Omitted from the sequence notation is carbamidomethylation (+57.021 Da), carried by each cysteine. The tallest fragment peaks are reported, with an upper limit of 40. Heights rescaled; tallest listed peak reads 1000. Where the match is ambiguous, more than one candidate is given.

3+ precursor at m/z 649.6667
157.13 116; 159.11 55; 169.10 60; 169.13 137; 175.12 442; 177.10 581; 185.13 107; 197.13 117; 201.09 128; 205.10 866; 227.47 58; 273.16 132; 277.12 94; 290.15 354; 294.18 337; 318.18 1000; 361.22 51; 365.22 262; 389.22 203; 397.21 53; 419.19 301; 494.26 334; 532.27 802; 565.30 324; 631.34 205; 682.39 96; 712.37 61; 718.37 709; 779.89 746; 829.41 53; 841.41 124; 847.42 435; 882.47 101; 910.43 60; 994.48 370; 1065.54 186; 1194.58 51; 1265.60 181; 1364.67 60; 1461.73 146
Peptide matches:
- GFLAPPVAEAFESVIEDR | 0.99
Modified residues: none; Chemical formula: C89H135N21O28; Calculated monoisotopic mass: 1945.9785 Da; Precursor error: -0.1 ppm; Matched intensity: 95%; Bond coverage: 16 of 17; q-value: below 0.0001; Measured neutral mass: 1945.978 Da; Residues the ladder does not order: G1-F2
Annotated peaks: b3 at 318.18 | b2 at 205.10 | y4 at 532.27 | y14²⁺ at 779.89 | y6 at 718.37 | a2 at 177.10 | y1 at 175.12 | y7 at 847.42 | y8 at 994.48 | y2 at 290.15 | PPV internal at 294.18 | PPVAE internal at 494.26 | PPVAEA internal at 565.30 | y3 at 419.19 | APPV internal at 365.22 | y5 at 631.34 | b4 at 389.22 | y9 at 1065.54 | y11 at 1265.60 | y13 at 1461.73 | PV-CO internal at 169.13 | AE internal at 201.09 | PV internal at 197.13 | LA-CO internal at 157.13 | LA internal at 185.13 | b9 at 882.47 | b7 at 682.39 | FE internal at 277.12 | AP internal at 169.10 | y12 at 1364.67 | PVAE internal at 397.21 | y7-H2O at 829.41 | a4 at 361.22 | y10 at 1194.58

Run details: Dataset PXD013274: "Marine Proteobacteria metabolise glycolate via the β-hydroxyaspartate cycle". The sample is from Paracoccus denitrificans PD1222. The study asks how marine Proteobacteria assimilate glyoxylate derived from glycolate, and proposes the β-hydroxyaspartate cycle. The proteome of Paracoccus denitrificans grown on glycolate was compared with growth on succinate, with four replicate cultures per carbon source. The sample: strain: PD1222; material: cells; time: mid-exponential phase; extract: SDS lysate, tryptic peptides (SP3). The protein sample was treated with trypsin for digestion. Mass spectrometer used: Q Exactive.